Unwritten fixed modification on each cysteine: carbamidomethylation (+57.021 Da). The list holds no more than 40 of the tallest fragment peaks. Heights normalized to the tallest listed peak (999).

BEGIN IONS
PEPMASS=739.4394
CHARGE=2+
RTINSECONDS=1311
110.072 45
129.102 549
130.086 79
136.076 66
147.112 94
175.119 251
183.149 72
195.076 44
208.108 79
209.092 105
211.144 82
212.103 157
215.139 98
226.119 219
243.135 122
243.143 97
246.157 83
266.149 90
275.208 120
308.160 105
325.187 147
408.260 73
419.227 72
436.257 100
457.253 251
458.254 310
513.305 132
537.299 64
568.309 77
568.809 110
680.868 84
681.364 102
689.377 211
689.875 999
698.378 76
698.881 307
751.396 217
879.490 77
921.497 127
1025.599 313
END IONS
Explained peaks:
  147.112 y1
  275.208 y2
  1025.599 y10
  513.305 y10^2
  243.143 b2
  129.102 y1-H2O
  130.086 y1-NH3
  226.119 b2-NH3
  436.257 b4-NH3
First choice: KNPLPPSVGVVDKK (prob. 0.90)
PTMs: none
Elemental formula: C67H116N18O19
Monoisotopic mass: 1476.8664 Da
Intensity explained: 27%
Bonds covered: 4 of 13
From protein: SERPINE1 mRNA-binding protein 1 (SERBP1, Q8NC51)
Position in protein: 79-92
Neutral mass: 1476.864 Da
Residues whose order the peaks leave open: K1-N2, P3-L4, P5-D12

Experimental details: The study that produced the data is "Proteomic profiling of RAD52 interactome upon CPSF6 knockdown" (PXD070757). Origin (species): Homo sapiens. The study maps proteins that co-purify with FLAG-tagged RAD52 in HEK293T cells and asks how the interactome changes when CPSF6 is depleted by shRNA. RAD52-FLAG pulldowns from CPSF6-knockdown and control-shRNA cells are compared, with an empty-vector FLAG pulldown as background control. Sample details: strain: HEK293T; material: cells; genotype: control shRNA; treatment: RAD52-FLAG bait; extract: anti-FLAG immunoprecipitation. For digestion, trypsin was used. Spectra were recorded on Q Exactive using HCD fragmentation.